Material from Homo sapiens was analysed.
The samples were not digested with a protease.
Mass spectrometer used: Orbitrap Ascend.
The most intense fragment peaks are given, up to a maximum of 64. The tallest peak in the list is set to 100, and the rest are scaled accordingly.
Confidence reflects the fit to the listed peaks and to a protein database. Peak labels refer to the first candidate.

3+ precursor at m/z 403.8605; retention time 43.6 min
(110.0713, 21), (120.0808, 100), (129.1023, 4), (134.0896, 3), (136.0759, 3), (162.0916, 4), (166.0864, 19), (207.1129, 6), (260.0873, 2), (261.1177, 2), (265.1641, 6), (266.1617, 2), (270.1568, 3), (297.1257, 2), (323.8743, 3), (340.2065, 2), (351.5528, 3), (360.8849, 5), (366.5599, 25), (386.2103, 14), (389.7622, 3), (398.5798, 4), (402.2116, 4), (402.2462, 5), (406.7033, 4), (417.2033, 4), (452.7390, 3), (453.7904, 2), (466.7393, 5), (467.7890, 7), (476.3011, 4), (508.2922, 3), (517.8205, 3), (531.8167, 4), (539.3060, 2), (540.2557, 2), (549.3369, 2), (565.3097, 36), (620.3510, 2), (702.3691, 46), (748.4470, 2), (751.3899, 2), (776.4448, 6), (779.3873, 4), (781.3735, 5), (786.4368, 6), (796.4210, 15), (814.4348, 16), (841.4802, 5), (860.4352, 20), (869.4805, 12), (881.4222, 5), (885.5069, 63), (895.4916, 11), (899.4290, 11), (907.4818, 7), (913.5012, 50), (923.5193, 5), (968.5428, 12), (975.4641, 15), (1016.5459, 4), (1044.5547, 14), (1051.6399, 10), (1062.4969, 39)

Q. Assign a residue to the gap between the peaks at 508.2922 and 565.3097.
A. Between the peaks lies a gap of 57.0175, matching glycine (G), for which the residue mass is 57.0215.

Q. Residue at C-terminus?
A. Tyrosine, i.e. Y.

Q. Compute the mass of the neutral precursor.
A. Taking the proton mass 1.00728 off the m/z and then multiplying by 3 gives 1208.560 Da.

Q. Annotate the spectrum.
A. 120.0808 imm(F) | 702.3691 y(6) | 1062.4969 y(10) | 565.3097 y(5) | 110.0713 imm(H) | 860.4352 y(8) | 975.4641 y(9) | 207.1129 a(2) | 402.2116 y(7)^2 | 508.2922 y(4) | 136.0759 imm(Y) | 260.0873 internal-SDG

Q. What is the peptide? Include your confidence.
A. FSDGTHGGLRY, 99%

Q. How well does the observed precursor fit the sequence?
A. The theoretical m/z is 403.8598, which gives an error of +1.8 ppm.

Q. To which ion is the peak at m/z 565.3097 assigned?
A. For m/z 565.3097, the assignment is y(5): the last 5 residues (GGLRY), charge 1+.

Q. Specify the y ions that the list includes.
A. y4, y5, y6, y7, y8, y9 and y10.